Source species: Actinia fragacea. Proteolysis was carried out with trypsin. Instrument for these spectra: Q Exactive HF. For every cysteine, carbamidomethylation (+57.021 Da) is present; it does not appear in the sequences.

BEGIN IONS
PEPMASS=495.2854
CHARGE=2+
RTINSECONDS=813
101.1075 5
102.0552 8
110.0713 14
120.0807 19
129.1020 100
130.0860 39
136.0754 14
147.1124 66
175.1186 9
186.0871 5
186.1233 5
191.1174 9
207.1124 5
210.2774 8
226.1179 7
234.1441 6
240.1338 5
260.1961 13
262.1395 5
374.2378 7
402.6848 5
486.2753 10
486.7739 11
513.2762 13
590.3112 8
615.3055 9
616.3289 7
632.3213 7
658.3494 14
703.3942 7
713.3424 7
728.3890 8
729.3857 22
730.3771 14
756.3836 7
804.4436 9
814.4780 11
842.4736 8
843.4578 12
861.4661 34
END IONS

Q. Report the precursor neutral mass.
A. 988.556 Da, which is the difference m/z − 1.00728 multiplied by 2.

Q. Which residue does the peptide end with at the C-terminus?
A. Lysine, written K.

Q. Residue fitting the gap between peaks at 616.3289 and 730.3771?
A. The gap is 114.0482, which matches asparagine (N), residue mass 114.0429.

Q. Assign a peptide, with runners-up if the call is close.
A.
* KGTLTDNIK, 99%

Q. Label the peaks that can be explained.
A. 147.1124 (y1 +K), 260.1961 (y2 +I), 374.2378 (y3 +N), 590.3112 (y5 +TD), 703.3942 (y6 +L), 804.4436 (y7 +T), 861.4661 (y8 +G), 186.1233 (b2 +KG), 616.3289 (b6), 730.3771 (b7 +N), 843.4578 (b8 +I), 129.1020 (y1-H2O), 130.0860 (y1-NH3), 713.3424 (b7-NH3), 101.1075 (a1), 486.2753 (precursor-H2O++), 486.7739 (precursor-NH3++)